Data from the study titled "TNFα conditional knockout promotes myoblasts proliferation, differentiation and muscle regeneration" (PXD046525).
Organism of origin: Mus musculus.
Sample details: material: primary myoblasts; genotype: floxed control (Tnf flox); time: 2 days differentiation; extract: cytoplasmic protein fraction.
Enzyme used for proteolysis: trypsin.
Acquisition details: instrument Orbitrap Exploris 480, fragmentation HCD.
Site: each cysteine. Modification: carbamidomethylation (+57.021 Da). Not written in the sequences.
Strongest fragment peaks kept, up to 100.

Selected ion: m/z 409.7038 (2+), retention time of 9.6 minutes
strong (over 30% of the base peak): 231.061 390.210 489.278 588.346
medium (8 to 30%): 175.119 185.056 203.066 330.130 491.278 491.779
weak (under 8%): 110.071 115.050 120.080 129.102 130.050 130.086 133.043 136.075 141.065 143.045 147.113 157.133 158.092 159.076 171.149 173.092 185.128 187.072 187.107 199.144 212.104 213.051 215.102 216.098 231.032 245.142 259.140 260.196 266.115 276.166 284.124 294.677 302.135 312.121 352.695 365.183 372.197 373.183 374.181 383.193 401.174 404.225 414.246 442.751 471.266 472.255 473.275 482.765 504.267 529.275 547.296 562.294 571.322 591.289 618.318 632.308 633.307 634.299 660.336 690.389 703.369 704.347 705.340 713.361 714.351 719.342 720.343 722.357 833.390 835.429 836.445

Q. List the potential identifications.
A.
#1 DDVVNTR (confidence 99%)

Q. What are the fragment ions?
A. 158.092 = y1-17 | 171.149 = int(VV-28) | 175.119 = y1 | 187.107 = int(DV-28) | 199.144 = int(VV) | 203.066 = a2 | 213.051 = b2-18 | 215.102 = int(DV) | 216.098 = int(NT) | 231.061 = b2 | 245.142 = y4^2 | 259.140 = y2-17 | 276.166 = y2 | 294.677 = y5^2 | 302.135 = a3 | 312.121 = b3-18 | 330.130 = b3 | 372.197 = y3-18 | 373.183 = y3-17 | 390.210 = y3 | 471.266 = y4-18 | 472.255 = y4-17 | 489.278 = y4 | 571.322 = y5-17 | 588.346 = y5 | 703.369 = y6